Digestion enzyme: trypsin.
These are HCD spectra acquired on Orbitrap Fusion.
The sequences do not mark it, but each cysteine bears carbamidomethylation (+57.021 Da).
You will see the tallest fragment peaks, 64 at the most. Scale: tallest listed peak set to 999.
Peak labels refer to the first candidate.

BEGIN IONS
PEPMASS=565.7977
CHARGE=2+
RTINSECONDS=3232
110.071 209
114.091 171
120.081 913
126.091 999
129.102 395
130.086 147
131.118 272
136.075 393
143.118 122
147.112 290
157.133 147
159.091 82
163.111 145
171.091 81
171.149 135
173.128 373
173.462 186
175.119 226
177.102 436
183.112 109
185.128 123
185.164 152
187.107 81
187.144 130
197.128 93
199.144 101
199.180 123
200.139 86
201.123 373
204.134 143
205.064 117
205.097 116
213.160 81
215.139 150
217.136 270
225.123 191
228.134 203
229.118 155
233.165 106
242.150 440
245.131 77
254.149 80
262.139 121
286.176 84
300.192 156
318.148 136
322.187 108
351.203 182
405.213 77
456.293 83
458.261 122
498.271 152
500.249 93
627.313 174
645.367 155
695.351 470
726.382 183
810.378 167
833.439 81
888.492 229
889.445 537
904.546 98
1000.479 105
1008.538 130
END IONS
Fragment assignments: 147.112 y1 +K | 204.134 y2 +G | 351.203 y3 +F | 498.271 y4 +F | 627.313 y5 +E | 726.382 y6 +V | 889.445 y7 +Y | 242.150 b2 +LQ | 405.213 b3 +Y | 129.102 y1-H2O | 130.086 y1-NH3 | 187.107 y2-NH3 | 1000.479 y8-NH3 | 500.249 y8-H2O^2 | 225.123 b2-NH3 | 120.081 imm F | 136.075 imm Y
Proposed peptide: LQYVEFFGK - 0.99
Modifications: none; Calculated monoisotopic mass: 1129.5808 Da; Mass error: +0.0 ppm; Precursor neutral mass: 1129.581 Da; Residues the ladder does not order: L1-Q2